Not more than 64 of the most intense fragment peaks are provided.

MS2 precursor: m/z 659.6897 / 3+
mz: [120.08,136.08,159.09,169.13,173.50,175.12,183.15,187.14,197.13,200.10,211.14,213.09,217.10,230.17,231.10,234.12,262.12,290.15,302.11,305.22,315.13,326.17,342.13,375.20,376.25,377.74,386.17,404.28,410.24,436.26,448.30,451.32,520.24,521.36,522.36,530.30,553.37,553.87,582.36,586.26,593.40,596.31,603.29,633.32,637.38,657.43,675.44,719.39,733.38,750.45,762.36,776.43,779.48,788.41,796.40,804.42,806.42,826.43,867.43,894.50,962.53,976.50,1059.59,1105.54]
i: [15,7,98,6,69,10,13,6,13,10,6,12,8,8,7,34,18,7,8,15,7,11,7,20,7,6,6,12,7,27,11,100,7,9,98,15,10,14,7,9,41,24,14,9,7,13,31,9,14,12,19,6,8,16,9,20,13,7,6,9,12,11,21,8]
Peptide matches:
1) NFINNPLAQADWAAK[+304.2071] - very strong, 99%
Mods: a TMTpro tag on K15; Calculated mass: 1976.0441 Da; Matched intensity: 52%; Bond coverage: 8 of 14; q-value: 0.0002; Precursor neutral mass: 1976.047 Da; Residues whose order the peaks leave open: N1-F2, P6-A10
Fragment matches: y1 451.32, y2 522.36, y3 593.40, y4 779.48, y5 894.50, b2 262.12, b3 375.20, b5 603.29, b5-NH3 586.26, b7-NH3 796.40, b8-NH3 867.43, a2 234.12, int. PL-CO 183.15, int. AQ 200.10, int. PL 211.14, int. DW 302.11, int. QAD 315.13, int. AQAD 386.17, int. PLAQ 410.24, int. PLAQAD 596.31, F immonium 120.08, W immonium 159.09, cleaved tag 305.22

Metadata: Species sampled: Mus musculus. Peptides were produced with trypsin as the protease. Acquired on Orbitrap Fusion with HCD.